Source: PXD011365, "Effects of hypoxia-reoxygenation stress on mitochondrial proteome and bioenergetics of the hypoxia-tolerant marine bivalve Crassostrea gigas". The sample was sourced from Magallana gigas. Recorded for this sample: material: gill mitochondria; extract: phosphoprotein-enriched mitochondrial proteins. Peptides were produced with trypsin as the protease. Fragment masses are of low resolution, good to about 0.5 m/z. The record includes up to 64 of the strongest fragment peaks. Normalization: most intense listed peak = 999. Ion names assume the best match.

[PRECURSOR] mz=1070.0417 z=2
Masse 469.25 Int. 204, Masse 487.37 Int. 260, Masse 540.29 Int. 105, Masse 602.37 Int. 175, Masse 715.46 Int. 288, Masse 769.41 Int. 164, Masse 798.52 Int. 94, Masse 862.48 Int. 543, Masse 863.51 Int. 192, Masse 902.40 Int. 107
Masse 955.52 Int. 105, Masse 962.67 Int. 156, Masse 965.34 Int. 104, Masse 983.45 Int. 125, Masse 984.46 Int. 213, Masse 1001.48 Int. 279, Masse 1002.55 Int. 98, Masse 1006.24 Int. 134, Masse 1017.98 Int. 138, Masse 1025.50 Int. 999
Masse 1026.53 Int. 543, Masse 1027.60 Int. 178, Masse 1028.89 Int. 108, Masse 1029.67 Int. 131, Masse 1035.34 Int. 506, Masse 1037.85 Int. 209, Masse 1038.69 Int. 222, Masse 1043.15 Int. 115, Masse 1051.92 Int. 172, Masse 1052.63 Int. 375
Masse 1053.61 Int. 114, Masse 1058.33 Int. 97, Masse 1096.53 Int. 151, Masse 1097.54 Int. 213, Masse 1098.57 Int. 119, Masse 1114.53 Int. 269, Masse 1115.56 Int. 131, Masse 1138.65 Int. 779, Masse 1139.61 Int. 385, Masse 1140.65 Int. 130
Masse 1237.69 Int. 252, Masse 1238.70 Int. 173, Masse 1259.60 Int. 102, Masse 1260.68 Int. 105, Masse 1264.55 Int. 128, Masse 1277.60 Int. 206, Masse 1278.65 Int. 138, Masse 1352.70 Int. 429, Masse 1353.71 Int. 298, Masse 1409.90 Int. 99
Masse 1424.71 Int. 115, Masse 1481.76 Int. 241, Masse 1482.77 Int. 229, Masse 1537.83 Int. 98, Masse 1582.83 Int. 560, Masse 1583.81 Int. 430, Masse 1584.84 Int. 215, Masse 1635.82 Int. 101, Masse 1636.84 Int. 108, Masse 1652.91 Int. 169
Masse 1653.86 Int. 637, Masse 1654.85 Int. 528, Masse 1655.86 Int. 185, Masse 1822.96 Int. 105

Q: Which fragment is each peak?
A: y9 = 1025.50, y10 = 1138.65, y15 = 1653.86, y14 = 1582.83, y9 isotope = 1026.53, y8 = 862.48, y15 isotope = 1654.85, y14 isotope = 1583.81, y12 = 1352.70, y10 isotope = 1139.61, y12 isotope = 1353.71, y7 = 715.46, b11 = 1001.48, b12 = 1114.53, y5 = 487.37, y11 = 1237.69, y13 = 1481.76, y13 isotope = 1482.77, b12-NH3 = 1097.54, b11-NH3 = 984.46, b13 = 1277.60, b6-NH3 = 469.25, y8 isotope = 863.51, y6 = 602.37, y11 isotope = 1238.70, b16 = 1652.91, b9-H2O = 769.41, y18(2+) = 962.67, b12-H2O = 1096.53, b13 isotope = 1278.65, y19(2+) = 1006.24, b12 isotope = 1115.56, b11-H2O = 983.45, b12-NH3 isotope = 1098.57, b14 = 1424.71, b10 = 902.40, b7-NH3 = 540.29, b13-NH3 = 1260.68, b18 = 1822.96, b13-H2O = 1259.60, y15-H2O or b16-NH3 = 1635.82, b15 = 1537.83, b11 isotope = 1002.55

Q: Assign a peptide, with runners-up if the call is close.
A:
1. GASGNVATEDVLYM(ox)LDGLGIK 90%

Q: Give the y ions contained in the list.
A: y5, y6, y7, y8, y9, y10, y11, y12, y13, y14, y15, y18 and y19.

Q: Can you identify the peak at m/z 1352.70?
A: m/z 1352.70 represents y12, namely the last 12 residues (DVLYMLDGLGIK), charge 1+.

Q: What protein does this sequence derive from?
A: hydroxymethylglutaryl-CoA lyase (CGI_10014727, K1QY22), residues 246 to 266.

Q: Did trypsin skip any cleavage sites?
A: No, none.